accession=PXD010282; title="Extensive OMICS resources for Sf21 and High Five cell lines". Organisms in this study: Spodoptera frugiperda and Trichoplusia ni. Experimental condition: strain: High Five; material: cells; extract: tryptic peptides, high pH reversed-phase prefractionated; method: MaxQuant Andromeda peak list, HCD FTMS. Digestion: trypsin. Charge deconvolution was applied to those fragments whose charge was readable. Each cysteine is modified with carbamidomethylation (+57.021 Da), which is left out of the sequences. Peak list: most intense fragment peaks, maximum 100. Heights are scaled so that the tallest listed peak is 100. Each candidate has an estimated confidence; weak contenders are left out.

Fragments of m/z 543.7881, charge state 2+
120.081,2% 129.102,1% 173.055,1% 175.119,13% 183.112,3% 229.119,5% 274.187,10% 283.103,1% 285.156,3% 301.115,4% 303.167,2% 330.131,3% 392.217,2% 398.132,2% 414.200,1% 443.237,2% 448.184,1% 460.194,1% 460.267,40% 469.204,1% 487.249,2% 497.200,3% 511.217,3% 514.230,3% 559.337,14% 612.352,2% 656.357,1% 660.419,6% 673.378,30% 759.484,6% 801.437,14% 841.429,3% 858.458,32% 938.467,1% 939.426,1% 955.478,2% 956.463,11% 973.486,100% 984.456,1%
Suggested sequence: LN(deam)GQNVWVR - 0.99
Calculated monoisotopic mass: 1085.5618 Da; Precursor mass error: -0.1 ppm; Explained intensity: 86%; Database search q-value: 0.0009; Observed mass: 1085.562 Da; Residues the ladder does not order: none
Peak assignments: 973.486 is y8, 460.267 is y3, 858.458 is y7, 673.378 is y5, 801.437 is y6, 559.337 is y4, 175.119 is y1, 956.463 is y8-NH3, 274.187 is y2, 229.119 is b2, 301.115 is int. N(deam)GQ, 511.217 is b5-NH3, 841.429 is y7-NH3, 487.249 is y8++, 443.237 is y3-NH3, 414.200 is b4, 173.055 is int. N(deam)G, 656.357 is y5-NH3